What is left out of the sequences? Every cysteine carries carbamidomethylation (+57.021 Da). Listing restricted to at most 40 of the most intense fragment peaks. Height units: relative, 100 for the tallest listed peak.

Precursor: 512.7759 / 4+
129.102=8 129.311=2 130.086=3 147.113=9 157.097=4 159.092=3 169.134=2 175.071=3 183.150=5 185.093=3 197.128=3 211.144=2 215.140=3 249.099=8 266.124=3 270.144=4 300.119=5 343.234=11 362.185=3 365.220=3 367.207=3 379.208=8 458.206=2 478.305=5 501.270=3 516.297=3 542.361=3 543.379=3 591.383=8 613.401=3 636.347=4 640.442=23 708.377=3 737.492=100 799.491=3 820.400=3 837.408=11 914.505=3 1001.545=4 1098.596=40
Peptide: QHLLSEELPSDWAAKPVK (99%)
Mods: none
Formula: C93H146N24O28
Precursor error: +0.3 ppm
Share of listed intensity explained: 42%
Bond coverage: 12 of 17
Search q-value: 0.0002
Source protein: Protein disulfide-isomerase (LOC113501048, A0A7E5WAY7)
Location: 351-368
Organism: Trichoplusia ni
Stretches of unproven order: Q1-H2, L4-E6, A14-K15, P16-V17
Matched peaks: 147.113 [y1], 343.234 [y3], 542.361 [y5], 613.401 [y6], 799.491 [y7], 914.505 [y8], 1001.545 [y9], 501.270 [y9^2+], 1098.596 [y10], 266.124 [b2], 379.208 [b3], 708.377 [b6], 837.408 [b7], 129.102 [y1-H2O], 130.086 [y1-NH3], 249.099 [b2-NH3], 362.185 [b3-NH3], 300.119 [PSD internal], 159.092 [imm(W)]

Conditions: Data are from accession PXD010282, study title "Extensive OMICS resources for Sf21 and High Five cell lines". The study covers Spodoptera frugiperda and Trichoplusia ni. For digestion, trypsin was used. Charge deconvolution was applied to those fragments whose charge was readable.